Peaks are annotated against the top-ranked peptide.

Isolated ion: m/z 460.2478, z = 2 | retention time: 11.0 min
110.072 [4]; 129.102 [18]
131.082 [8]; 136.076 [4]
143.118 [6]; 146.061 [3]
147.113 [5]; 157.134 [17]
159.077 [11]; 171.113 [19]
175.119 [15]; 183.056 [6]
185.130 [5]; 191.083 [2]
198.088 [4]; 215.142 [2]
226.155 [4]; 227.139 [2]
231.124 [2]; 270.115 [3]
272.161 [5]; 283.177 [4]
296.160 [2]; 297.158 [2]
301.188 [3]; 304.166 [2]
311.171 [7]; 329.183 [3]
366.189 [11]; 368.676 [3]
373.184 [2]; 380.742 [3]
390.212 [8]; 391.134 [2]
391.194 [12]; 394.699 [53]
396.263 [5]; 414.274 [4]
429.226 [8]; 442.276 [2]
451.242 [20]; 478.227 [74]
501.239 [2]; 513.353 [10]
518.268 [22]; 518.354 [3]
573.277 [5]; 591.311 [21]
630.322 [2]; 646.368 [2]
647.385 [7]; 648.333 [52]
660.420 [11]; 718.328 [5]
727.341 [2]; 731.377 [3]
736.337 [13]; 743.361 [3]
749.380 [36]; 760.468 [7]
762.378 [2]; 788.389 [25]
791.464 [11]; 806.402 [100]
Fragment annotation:
175.119,y1+
304.166,y2+
391.194,y3+
478.227,y4+
591.311,y5+
296.160,y5++
648.333,y6+
749.380,y7+
806.402,y8+
171.113,b2+
272.161,b3+
329.183,b4+
373.184,y3-H2O+
630.322,y6-H2O+
731.377,y7-H2O+
366.189,y7-H2O++
788.389,y8-H2O+
394.699,y8-H2O++
311.171,b4-H2O+
143.118,a2+
301.188,a4+
451.242,p-H2O++
131.082,internal GT-CO
159.077,internal GT
Best candidate: IGTGISSER - 99%
Share of listed intensity explained: 68%
Cleavages seen: 8 of 8
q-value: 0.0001
Protein match: Fumarate hydratase (fumA, Q6M0Y8)
Protein positions: 72-80
Taxon: Methanococcus maripaludis

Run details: The study's record names Nitratidesulfovibrio vulgaris str. Hildenborough and Methanococcus maripaludis S2. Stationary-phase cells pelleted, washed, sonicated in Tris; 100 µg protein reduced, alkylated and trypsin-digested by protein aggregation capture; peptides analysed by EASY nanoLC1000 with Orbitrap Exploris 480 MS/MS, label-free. Experimental condition: treatment: monoculture; material: whole cells; medium: CCMA medium, anaerobic, 37 °C; time: stationary phase. The enzyme used for digestion was trypsin. The fragmentation method was HCD, and the measurements were made on Orbitrap Exploris 480.